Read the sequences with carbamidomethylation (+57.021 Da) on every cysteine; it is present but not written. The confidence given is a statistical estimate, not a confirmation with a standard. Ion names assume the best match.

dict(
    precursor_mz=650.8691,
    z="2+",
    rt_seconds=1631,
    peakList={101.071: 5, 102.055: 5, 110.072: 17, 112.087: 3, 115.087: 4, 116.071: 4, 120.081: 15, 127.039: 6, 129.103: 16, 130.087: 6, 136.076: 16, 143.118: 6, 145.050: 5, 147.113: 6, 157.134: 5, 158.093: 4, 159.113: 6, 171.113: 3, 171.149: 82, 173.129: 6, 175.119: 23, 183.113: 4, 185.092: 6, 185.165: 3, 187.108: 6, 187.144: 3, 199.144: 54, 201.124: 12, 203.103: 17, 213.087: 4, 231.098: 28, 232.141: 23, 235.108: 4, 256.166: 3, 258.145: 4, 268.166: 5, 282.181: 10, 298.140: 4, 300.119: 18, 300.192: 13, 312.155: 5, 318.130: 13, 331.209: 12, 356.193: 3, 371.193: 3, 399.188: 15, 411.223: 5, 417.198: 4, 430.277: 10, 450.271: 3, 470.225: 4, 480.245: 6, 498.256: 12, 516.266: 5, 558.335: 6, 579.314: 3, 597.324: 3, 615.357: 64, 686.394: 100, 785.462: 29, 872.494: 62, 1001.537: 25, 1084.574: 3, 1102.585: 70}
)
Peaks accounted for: 175.12 [y1 +R], 232.14 [y2 +G], 331.21 [y3 +V], 430.28 [y4 +V], 558.34 [y5 +Q], 615.36 [y6 +G], 686.39 [y7 +A], 785.46 [y8 +V], 872.49 [y9 +S], 1001.54 [y10 +E], 1102.59 [y11 +T], 199.14 [b2 +VV], 300.19 [b3 +T], 516.27 [b5 +ES], 158.09 [y1-NH3], 1084.57 [y11-H2O], 282.18 [b3-H2O], 411.22 [b4-H2O], 498.26 [b5-H2O], 597.32 [b6-H2O], 171.15 [a2], 143.12 [int(VA-CO)], 159.11 [int(SV-CO)], 171.11 [int(VA)], 173.13 [int(VT-CO)], 183.11 [int(VT-H2O)], 187.11 [int(SV)], 201.12 [int(VT)], 203.10 [int(TE-CO)], 213.09 [int(TE-H2O)], 231.10 [int(TE)], 256.17 [int(VVG)], 258.15 [int(SVA)], 300.12 [int(TES-H2O)], 318.13 [int(TES)], 356.19 [int(VAGQ)], 417.20 [int(VTES)], 101.07 [Imm-Q], 102.06 [Imm-E], 112.09 [Imm-R-NH3]
Putative peptide: VVTESVAGQVVGR (prob. 99%)
Mods: none
Calculated mass: 1299.7147 Da
Precursor mass error: +6.9 ppm
Share of listed intensity explained: 82%
Protein match: SMP domain-containing protein (CFC21_067641, A0A9R1KNZ0)
Position in protein: 107-119
Measured neutral mass: 1299.724 Da
Residues the ladder does not order: none

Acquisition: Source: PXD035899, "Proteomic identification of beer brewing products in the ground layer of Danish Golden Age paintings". Palaeoproteomic analysis of the ground layer of canvas paintings from the Danish Golden Age, to identify the protein-based materials used. Samples from ten paintings were digested and measured by LC-MS/MS alongside laboratory blanks, and the data were also processed with a metabolomics workflow. Conditions of this sample: material: painting ground layer (canvas). The sample was digested using trypsin. Peptides were fragmented with HCD and the spectra were recorded on Q Exactive HF.